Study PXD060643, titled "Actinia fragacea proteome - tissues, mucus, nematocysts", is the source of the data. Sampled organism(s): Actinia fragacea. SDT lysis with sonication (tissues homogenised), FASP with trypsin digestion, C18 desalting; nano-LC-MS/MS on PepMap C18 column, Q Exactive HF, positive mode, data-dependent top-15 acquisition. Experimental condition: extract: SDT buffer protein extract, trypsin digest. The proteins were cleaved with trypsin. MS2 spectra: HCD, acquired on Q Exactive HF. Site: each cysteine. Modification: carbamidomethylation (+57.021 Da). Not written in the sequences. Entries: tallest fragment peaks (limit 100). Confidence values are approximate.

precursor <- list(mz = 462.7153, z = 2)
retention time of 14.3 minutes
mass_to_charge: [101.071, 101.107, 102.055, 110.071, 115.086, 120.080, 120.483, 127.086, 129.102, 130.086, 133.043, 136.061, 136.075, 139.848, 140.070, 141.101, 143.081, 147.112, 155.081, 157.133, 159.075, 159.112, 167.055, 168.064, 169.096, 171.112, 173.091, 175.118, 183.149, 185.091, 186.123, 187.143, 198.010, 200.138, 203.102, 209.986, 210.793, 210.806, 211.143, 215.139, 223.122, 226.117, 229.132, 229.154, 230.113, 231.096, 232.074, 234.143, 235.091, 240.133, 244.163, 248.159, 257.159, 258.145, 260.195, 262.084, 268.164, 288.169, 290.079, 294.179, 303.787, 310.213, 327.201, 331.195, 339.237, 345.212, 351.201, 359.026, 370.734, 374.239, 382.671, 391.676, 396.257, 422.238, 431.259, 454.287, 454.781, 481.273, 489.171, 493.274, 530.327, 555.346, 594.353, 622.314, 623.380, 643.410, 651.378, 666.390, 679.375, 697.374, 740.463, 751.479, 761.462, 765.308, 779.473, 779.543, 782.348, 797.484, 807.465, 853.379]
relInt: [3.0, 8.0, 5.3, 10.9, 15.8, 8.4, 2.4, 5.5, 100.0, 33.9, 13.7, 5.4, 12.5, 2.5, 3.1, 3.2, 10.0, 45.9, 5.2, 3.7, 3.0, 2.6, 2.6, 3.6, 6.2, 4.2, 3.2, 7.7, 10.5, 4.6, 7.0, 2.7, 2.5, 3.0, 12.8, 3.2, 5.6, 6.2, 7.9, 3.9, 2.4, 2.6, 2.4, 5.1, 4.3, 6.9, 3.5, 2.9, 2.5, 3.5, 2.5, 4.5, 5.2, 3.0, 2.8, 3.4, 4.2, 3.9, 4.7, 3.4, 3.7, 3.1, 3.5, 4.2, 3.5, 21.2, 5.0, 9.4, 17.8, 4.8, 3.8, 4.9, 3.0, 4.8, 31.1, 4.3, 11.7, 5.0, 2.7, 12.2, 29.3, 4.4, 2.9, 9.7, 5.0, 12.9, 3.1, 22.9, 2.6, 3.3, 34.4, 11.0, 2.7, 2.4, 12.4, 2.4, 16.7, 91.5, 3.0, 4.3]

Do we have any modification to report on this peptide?
No modification to report.

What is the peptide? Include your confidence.
AACEAAGFK [high]

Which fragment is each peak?
147.112 [y1+]; 294.179 [y2+]; 351.201 [y3+]; 422.238 [y4+]; 493.274 [y5+]; 622.314 [y6+]; 782.348 [y7+]; 391.676 [y7++]; 853.379 [y8+]; 143.081 [b2+]; 129.102 [y1-H2O+]; 130.086 [y1-NH3+]; 382.671 [y7-H2O++]; 115.086 [a2+]; 101.107 [Imm-K]; 102.055 [Imm-E]; 120.080 [Imm-F]; 133.043 [Imm-C(cam)]

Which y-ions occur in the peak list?
y1, y2, y3, y4, y5, y6, y7 and y8.

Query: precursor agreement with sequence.
A theoretical m/z of 462.7158 puts the error at -1.1 ppm.

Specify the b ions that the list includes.
b2.